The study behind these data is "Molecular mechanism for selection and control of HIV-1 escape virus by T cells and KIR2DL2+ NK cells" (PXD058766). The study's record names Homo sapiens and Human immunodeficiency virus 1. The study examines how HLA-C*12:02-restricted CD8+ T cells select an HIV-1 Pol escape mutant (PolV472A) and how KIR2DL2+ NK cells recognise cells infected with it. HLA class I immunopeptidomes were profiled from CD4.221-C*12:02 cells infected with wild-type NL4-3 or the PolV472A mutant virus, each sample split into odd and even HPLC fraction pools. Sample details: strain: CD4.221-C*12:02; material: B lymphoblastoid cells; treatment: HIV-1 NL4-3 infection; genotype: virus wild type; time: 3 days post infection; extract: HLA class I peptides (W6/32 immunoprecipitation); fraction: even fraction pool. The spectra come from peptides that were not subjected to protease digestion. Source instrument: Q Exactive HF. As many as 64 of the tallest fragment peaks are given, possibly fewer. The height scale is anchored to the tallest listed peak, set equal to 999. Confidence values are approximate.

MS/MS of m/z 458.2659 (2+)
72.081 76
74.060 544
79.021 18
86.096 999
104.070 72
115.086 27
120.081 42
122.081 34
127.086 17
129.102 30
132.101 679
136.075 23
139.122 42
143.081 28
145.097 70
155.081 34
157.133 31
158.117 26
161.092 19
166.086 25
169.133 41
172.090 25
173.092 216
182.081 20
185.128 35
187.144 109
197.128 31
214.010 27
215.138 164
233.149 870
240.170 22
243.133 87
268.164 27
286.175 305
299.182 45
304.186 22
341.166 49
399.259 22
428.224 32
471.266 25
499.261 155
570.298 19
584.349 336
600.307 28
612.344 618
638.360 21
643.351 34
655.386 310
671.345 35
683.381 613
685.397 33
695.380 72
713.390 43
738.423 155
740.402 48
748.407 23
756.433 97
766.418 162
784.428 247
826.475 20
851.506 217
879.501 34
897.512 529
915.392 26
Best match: AAREALATL
Probability: 0.99
Modifications: none
Calculated mass: 914.5185 Da
Explained intensity: 75%
Bonds covered: 7 of 8
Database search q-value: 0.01
Taxon: Homo sapiens
Neutral mass: 914.517 Da
Assigned peaks:
74.06,imm T
86.10,imm L/I
115.09,a(2)
132.10,y(1)
143.08,b(2)
145.10,int. AT-CO
155.08,int. AT-H2O
157.13,int. AL-CO
173.09,int. AT
185.13,int. AL
215.14,y(2)-H2O
233.15,y(2)
286.18,y(3)-H2O
299.18,b(3)
304.19,y(3)
399.26,y(4)-H2O
428.22,b(4)
471.27,a(5)
499.26,b(5)
584.35,a(6)
612.34,b(6)
655.39,a(7)
683.38,b(7)
756.43,a(8)
766.42,b(8)-H2O
784.43,b(8)
826.48,y(8)-H2O